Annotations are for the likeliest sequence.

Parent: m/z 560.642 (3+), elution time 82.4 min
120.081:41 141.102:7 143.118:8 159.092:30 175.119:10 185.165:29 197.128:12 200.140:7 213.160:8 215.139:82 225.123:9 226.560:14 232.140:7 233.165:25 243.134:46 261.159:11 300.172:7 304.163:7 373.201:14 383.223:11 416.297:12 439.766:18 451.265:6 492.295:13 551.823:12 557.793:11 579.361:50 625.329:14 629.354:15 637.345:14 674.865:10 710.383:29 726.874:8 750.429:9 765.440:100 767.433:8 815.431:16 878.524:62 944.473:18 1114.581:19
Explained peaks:
* 120.08 = immonium F
* 175.12 = y(1)
* 233.17 = a(2)
* 261.16 = b(2)
* 304.16 = y(2)
* 373.20 = y(6)(2+)
* 625.33 = y(10)(2+)
* 674.87 = y(11)(2+)
* 710.38 = y(12)(2+)
Suggested sequence: FLAVLLYDVGREER [fairly confident]
Mods: none; Chemical formula: C77H122N20O22; Bond coverage: 6 of 13
Likely also present: VLQNLGIEWHFIGR (3+), giving b(2) 213.16, y(2) 232.14, y(4) 492.30, y(5) 629.35, y(6) 815.43, y(7) 944.47, y(9) 1114.58

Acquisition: This one is from Fervidobacterium pennivorans DSM 9078. The study asks which enzymes the thermophilic anaerobe Fervidobacterium pennivorans DSM 9078 uses to degrade chicken feather keratin. Cells were grown with feather or glucose as the sole carbon source, and both the cellular proteome and the exoproteome were analysed by label-free shotgun proteomics. Sample details: strain: DSM 9078; genome: CP003260. Peptides were generated by digestion with trypsin. The mass spectrometer used for acquisition was Orbitrap Exploris 480.